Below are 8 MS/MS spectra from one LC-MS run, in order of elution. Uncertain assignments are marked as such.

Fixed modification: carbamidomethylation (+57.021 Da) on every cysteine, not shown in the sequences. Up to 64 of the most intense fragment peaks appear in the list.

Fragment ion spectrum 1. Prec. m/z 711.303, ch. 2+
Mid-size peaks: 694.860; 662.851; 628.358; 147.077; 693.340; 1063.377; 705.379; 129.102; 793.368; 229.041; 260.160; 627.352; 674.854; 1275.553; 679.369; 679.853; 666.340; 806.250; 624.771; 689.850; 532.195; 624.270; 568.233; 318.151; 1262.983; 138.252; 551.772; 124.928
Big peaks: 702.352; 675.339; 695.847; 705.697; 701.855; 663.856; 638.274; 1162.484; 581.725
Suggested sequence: unassigned

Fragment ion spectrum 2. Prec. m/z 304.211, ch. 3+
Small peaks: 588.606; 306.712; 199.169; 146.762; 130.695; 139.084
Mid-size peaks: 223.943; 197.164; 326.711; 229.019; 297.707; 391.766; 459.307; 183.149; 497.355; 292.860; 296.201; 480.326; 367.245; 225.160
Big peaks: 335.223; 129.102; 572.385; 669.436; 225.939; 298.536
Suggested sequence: KLPIRVKG, probability 98%
Fragment assignments: b2-NH3 at 225.160, b5-NH3^2+ at 296.201, precursor-NH3^3+ at 298.536, y6-NH3^2+ at 326.711, y6^2+ at 335.223, int PIR at 367.245, y7^2+ at 391.766, y4 at 459.307, int LPIR at 480.326, int IRVK at 497.355, y5 at 572.385, y6 at 669.436

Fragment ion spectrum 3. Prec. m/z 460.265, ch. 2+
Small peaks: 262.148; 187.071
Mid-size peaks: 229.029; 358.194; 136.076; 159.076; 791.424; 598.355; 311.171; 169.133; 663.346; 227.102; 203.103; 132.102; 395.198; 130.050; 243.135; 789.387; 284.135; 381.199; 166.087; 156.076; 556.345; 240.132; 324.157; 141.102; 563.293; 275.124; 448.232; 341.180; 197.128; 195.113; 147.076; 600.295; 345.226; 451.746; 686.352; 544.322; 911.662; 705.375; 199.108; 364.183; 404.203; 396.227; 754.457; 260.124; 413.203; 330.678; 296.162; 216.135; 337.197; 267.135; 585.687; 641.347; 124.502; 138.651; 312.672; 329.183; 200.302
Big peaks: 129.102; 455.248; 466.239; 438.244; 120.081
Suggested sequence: KAKDLPTF, probability 65%
Fragment assignments: imm. F at 120.081, y1 at 166.087, y2 at 267.135, y3 at 364.183, precursor-NH3^2+ at 451.746, b5 at 556.345, b7 at 754.457, y7 at 791.424

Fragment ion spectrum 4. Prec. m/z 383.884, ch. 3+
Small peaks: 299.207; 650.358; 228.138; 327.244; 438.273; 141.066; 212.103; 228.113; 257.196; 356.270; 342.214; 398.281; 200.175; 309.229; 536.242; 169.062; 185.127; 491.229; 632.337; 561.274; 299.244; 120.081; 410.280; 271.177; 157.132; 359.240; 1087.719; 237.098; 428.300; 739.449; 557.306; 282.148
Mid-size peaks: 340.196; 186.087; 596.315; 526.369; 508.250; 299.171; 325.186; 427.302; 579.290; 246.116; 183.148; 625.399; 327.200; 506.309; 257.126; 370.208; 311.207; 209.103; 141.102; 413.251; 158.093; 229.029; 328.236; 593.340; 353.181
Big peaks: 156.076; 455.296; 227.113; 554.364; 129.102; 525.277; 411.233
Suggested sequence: KGVGASGSFRLA, probability 90%
Fragment assignments: imm. F at 120.081, y2-H2O at 185.127, a3 at 257.196, b4-NH3 at 325.186, b4 at 342.214, y3 at 359.240, b5 at 413.251, y4 at 506.309, b7 at 557.306, y5 at 593.340, y6 at 650.358
Further peaks fit a co-eluting peptide: KVVAGVANALAH, charge 3, m/z 383.89; its peaks: y1 at 156.076, y2 at 227.113, y3 at 340.196, y4 at 411.233, b5 at 455.296, y5 at 525.277, b6 at 554.364, y6 at 596.315, b7 at 625.399, b8 at 739.449

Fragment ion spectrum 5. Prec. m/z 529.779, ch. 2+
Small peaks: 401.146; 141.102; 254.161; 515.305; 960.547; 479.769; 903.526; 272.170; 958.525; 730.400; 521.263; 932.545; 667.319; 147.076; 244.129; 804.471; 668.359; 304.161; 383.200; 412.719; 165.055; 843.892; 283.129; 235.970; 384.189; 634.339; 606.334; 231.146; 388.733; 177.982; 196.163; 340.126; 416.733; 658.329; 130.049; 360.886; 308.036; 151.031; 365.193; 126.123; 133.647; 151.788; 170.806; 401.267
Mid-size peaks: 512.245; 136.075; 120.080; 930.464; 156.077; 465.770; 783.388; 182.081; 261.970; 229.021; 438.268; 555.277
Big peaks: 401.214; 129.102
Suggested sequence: KFDLKGSTY, probability 99%
Fragment assignments: imm. F at 120.080, imm. Y at 136.075, y1 at 182.081, b4-NH3^2+ at 244.129, y2 at 283.129, precursor-NH3^2+ at 521.263, y5 at 555.277, y6 at 668.359, y7 at 783.388, y8 at 930.464

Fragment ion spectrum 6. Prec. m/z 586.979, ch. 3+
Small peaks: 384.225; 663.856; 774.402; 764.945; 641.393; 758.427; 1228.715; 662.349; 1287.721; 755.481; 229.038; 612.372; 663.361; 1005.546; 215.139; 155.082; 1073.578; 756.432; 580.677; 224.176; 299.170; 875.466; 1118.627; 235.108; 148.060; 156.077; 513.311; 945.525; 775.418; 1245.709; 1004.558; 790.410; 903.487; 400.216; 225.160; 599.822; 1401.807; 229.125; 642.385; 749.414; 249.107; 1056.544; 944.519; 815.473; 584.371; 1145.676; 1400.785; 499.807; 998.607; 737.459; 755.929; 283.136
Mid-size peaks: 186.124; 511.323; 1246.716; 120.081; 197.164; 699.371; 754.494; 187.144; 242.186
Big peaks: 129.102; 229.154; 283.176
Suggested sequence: KEAADTERLALQALTE, probability 90%
Fragment assignments: y1 at 148.060, y2 at 249.107, b4 at 400.216, b11^2+ at 599.822, b12^2+ at 663.856, b13^2+ at 699.371
Further peaks fit a co-eluting peptide: KLTIQGLKDFTPGKPL, charge 3, m/z 586.02; its peaks: y2 at 229.154, b2 at 242.186, y5 at 511.323, b5 at 584.371, y6 at 612.372, b6 at 641.393, b11 at 1245.709

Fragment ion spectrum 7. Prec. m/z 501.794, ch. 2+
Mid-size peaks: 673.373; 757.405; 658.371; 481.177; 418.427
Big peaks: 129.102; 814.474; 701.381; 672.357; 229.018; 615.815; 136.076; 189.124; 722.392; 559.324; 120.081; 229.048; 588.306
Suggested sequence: KSGLSDIILG, probability 90%
Fragment assignments: y2 at 189.124, b6 at 588.306, b7 at 701.381, b8 at 814.474

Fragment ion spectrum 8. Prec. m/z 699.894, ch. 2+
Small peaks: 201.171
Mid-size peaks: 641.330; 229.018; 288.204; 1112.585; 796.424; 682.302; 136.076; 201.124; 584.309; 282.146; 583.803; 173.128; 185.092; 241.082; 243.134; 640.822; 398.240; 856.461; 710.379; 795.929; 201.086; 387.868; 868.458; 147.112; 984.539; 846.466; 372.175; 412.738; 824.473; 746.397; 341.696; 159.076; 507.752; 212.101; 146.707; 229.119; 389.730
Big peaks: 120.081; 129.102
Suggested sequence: unidentified

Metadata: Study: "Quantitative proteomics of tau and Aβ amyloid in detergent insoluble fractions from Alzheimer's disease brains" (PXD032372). Sample organism: Homo sapiens. Sample conditions: material: frontal cortex; clinical group: Alzheimer's disease. Digestion of the proteins employed Lys-N. The mass spectrometer used was Orbitrap Eclipse, with HCD as the fragmentation method.